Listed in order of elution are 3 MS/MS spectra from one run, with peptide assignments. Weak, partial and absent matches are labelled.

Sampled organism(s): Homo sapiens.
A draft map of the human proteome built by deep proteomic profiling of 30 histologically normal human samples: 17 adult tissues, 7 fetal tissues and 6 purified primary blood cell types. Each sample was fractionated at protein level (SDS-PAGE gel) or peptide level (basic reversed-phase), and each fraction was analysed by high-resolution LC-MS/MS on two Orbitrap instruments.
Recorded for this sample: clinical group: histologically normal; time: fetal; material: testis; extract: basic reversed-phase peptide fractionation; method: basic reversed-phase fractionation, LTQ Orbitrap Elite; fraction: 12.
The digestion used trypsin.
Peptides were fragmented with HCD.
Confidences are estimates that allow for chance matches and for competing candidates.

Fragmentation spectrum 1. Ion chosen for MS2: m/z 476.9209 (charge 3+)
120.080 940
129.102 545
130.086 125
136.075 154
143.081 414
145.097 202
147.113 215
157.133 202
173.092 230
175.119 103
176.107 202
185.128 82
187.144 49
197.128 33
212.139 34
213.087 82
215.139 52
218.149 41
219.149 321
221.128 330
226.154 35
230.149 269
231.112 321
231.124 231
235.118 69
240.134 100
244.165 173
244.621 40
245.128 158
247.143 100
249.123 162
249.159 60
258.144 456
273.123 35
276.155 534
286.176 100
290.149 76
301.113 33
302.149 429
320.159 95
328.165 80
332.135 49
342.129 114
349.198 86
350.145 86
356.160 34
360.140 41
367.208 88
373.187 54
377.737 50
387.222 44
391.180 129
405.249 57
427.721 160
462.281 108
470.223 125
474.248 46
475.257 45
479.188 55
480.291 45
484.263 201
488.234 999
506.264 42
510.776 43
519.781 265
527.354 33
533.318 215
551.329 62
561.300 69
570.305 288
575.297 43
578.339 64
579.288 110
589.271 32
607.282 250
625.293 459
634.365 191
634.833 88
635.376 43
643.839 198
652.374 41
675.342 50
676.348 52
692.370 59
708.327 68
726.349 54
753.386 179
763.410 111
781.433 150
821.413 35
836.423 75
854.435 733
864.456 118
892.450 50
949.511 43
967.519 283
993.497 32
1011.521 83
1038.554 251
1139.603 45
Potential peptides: {"[+43.0058]-VFTAITKHPDEK": "99%"}
Matched intensity: 71%
Precursor neutral mass: 1427.741 Da
Ions assigned: immonium F at 120.08; y1-H2O+ at 129.10; y1-NH3+ at 130.09; b1+ at 143.08; internal TA-CO at 145.10; y1+ at 147.11; internal AI-CO at 157.13; internal TA at 173.09; internal AI at 185.13; internal IT-CO at 187.14; internal IT-H2O at 197.13; internal TK-H2O at 212.14; internal PD at 213.09; internal IT at 215.14; internal FT-CO at 221.13; internal TK at 230.15; internal FT-H2O at 231.11; internal HP at 235.12; y4++ at 244.62; internal FT at 249.12; y2-H2O+ at 258.14; y2+ at 276.16; internal TAI at 286.18; b2+ at 290.15; internal FTA-H2O at 302.15; internal FTA at 320.16; internal PDE at 342.13; internal TKH-H2O at 349.20; internal HPD at 350.15; internal TKH at 367.21; b3-H2O+ at 373.19; internal TAIT at 387.22; y3+ at 391.18; y7++ at 427.72; y4-H2O+ at 470.22; y8-H2O++ at 475.26; internal HPDE at 479.19; internal ITKH at 480.29; y8++ at 484.26; y4+ at 488.23; y10-H2O++ at 561.30; y10++ at 570.31; y5-H2O+ at 607.28; y5+ at 625.29; y11-H2O++ at 634.83; y11++ at 643.84; y6+ at 753.39; y7-H2O+ at 836.42; y7+ at 854.44; y8-H2O+ at 949.51; y8+ at 967.52; y10+ at 1139.60

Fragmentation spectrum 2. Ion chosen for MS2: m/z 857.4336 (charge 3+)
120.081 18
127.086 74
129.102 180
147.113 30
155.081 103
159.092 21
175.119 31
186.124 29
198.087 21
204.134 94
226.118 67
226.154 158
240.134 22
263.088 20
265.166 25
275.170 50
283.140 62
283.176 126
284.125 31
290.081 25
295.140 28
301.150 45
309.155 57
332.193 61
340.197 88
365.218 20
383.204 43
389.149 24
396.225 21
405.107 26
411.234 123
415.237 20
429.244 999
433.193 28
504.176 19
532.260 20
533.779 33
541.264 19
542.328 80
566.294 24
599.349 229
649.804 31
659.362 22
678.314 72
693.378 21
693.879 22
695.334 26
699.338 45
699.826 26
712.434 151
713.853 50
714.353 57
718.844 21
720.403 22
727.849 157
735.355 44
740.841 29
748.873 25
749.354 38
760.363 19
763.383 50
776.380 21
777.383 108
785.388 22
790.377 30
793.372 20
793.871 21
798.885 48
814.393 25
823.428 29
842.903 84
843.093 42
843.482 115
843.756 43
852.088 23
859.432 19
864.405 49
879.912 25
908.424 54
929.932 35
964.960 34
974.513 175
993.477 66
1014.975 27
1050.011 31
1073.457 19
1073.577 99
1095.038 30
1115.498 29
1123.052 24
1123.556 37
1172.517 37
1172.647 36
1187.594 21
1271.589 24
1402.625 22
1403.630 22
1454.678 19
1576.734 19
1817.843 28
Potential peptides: {"GPKGPEEKK[+43.0058]DC[+57.0215]EVVMMIGLPGAGK": "60%", "[+43.0058]-GPKGPEEKKDC[+57.0215]EVVMMIGLPGAGK": "35%"}
Localization is not certain.
Precursor neutral mass: 2569.279 Da
Ions assigned for the first candidate: a2+ at 127.09; y1-H2O+ at 129.10; y1+ at 147.11; b2+ at 155.08; y2-H2O+ at 186.12; y2+ at 204.13; internal PGA at 226.12; internal PK at 226.15; internal MM at 263.09; b3-H2O+ at 265.17; y3+ at 275.17; internal PGAG at 283.14; b3+ at 283.18; internal GPE at 284.13; internal C[+57.0215]E at 290.08; y4+ at 332.19; b4+ at 340.20; internal C[+57.0215]EV at 389.15; internal DC[+57.0215]E at 405.11; internal MIGL at 415.24; y5+ at 429.24; internal MMIG at 433.19; internal DC[+57.0215]EV at 504.18; y6+ at 542.33; b6+ at 566.29; y7+ at 599.35; b7-NH3+ at 678.31; b7+ at 695.33; y8+ at 712.43; b13-NH3++ at 740.84; b13++ at 749.35; b14-NH3++ at 790.38; b14++ at 798.89; b8+ at 823.43; b15++ at 864.41; b16++ at 929.93; y10+ at 974.51; b18++ at 1014.98; y11+ at 1073.58; y12+ at 1172.65

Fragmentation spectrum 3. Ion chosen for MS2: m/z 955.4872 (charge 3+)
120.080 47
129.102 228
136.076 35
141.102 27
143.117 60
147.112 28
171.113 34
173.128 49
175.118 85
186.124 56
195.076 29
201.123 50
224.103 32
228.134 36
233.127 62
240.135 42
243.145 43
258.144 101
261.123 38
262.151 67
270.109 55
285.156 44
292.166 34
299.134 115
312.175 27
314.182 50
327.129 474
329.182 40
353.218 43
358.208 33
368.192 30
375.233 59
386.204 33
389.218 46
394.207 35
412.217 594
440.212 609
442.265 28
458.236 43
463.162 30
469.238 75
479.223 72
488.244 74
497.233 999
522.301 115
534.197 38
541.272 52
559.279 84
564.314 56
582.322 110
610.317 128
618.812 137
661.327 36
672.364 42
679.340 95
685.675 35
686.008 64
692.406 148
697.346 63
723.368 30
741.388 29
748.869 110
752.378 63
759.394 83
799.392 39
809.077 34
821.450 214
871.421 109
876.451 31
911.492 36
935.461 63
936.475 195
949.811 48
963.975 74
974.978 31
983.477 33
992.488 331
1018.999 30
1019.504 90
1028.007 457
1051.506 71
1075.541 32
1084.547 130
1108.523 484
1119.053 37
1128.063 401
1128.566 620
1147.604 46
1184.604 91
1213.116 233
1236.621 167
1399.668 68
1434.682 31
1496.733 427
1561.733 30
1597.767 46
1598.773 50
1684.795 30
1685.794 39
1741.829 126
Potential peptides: {"[-17.0265]-QTGGLGISIAGGKGSTPYKGDDEGIFISR": "99%"}
Matched intensity: 85%
Precursor neutral mass: 2863.440 Da
Ions assigned: immonium F at 120.08; immonium Y at 136.08; internal GL-CO at 143.12; internal GL at 171.11; internal IS-CO at 173.13; y1+ at 175.12; internal GK at 186.12; b2-H2O+ at 195.08; internal IS at 201.12; internal GGL at 228.13; internal PY-CO at 233.13; internal GIS-H2O at 240.14; internal GGK at 243.15; internal GIS at 258.14; internal PY at 261.12; y2+ at 262.15; b3+ at 270.11; internal GGLG at 285.16; internal YK at 292.17; a4+ at 299.13; internal AGGK at 314.18; b4+ at 327.13; internal TGGL at 329.18; y3-NH3+ at 358.21; y3+ at 375.23; internal PYK at 389.22; a5+ at 412.22; b5+ at 440.21; a6+ at 469.24; b6-H2O+ at 479.22; b6+ at 497.23; y4+ at 522.30; a7+ at 582.32; b7+ at 610.32; y11++ at 618.81; b8-H2O+ at 679.34; y6+ at 692.41; b8+ at 697.35; y13++ at 748.87; y14++ at 799.39; y7+ at 821.45; y16++ at 871.42; y17++ at 935.46; y8+ at 936.48; parent-NH3+++ at 949.81; y18++ at 963.98; y19-H2O++ at 983.48; y19++ at 992.49; y20-H2O++ at 1019.00; y20++ at 1028.01; y9+ at 1051.51; y21-H2O++ at 1075.54; y21++ at 1084.55; y10+ at 1108.52; y22-H2O++ at 1119.05; y22++ at 1128.06; y22++ isotope at 1128.57; y23++ at 1184.60; y24++ at 1213.12; y11+ at 1236.62; y12+ at 1399.67; y13+ at 1496.73; y14+ at 1597.77; y14+ isotope at 1598.77; y16+ at 1741.83